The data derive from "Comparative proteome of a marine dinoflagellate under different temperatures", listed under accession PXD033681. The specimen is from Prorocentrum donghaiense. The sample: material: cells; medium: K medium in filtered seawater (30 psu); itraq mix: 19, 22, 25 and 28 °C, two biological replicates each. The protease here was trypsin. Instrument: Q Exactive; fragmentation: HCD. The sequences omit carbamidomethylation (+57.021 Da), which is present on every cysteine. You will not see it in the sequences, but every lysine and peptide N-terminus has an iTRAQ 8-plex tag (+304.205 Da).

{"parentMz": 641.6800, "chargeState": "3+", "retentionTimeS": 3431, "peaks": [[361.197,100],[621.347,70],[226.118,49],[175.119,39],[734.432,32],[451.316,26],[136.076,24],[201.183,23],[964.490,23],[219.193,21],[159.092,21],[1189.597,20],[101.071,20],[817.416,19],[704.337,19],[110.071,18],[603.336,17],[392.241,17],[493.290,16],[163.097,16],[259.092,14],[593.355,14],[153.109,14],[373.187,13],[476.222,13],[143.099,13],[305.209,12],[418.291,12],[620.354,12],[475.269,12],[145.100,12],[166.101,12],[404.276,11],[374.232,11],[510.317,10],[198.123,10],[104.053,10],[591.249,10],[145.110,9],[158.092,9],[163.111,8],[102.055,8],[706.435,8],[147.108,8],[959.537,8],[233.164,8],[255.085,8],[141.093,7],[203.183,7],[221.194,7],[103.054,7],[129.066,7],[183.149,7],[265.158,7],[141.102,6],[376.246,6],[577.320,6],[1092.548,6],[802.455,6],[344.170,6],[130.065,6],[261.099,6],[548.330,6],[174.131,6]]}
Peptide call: STQLPQFLLDDWR
ID confidence: 99%
Close rivals: none
PTMs: only the fixed ones
Calculated mass: 1922.0205 Da
Precursor error: -1.2 ppm
From protein: Helicase ATP-binding domain-containing protein (PCOR1329_LOCUS71234, A0ABN9X0E7)
Protein positions: 96-108
Neutral mass: 1922.018 Da
Residues whose order the peaks leave open: none
Fragment annotation:
101.071 imm(Q)
158.092 y(1)-NH3
159.092 imm(W)
175.119 y(1)
198.123 internal PQ-CO
226.118 internal PQ
305.209 intact tag
344.170 y(2)-NH3
361.197 y(2)
373.187 internal PQF
392.241 b(1)
476.222 y(3)
493.290 b(2)
591.249 y(4)
593.355 a(3)
603.336 b(3)-H2O
621.347 b(3)
704.337 y(5)
706.435 a(4)
734.432 b(4)
817.416 y(6)
959.537 b(6)
964.490 y(7)
1092.548 y(8)
1189.597 y(9)